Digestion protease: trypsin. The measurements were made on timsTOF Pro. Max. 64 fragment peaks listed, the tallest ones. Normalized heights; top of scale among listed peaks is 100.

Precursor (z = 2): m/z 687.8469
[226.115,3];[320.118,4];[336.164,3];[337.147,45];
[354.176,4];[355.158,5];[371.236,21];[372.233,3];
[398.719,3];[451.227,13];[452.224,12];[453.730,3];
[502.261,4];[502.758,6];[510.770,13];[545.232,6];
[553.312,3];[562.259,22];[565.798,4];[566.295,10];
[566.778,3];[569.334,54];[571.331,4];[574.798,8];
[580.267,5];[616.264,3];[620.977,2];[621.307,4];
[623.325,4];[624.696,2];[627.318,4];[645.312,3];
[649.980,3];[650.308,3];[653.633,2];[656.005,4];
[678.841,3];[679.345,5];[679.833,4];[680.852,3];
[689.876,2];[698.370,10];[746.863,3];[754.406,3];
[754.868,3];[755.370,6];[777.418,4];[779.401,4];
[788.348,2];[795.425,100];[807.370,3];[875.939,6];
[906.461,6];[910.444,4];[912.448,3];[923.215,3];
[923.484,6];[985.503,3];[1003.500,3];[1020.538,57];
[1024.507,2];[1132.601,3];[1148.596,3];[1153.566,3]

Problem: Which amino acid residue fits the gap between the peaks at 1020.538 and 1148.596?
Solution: With a residue mass of 128.059, glutamine (Q) matches the gap of 128.058.

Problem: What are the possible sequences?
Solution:
* EPQPQPEPTPVR: secure, 99%

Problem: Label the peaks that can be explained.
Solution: PQ internal at 226.115; b3-H2O at 337.147; QPQ internal at 354.176; b3 at 355.158; y3 at 371.236; PQPQ internal at 451.227; y8-NH3 2+ at 453.730; y9-NH3 2+ at 502.261; y9 2+ at 510.770; b5-H2O at 562.259; y10-H2O 2+ at 565.798; y10-NH3 2+ at 566.295; y5 at 569.334; y10 2+ at 574.798; b5 at 580.267; y11 2+ at 623.325; PQPEPT internal at 650.308; parent-H2O 2+ at 678.841; y6 at 698.370; y7-H2O at 777.418; b7-H2O at 788.348; y7 at 795.425; y8-NH3 at 906.461; y8 at 923.484; y9-NH3 at 1003.500; y9 at 1020.538; y10 at 1148.596

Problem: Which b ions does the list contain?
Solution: b3 and b5.

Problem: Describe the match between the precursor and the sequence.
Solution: The calculated m/z is 687.8542, so the error is -10.7 ppm.

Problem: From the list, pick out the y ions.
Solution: y3, y5, y6, y7, y8, y9, y10 and y11.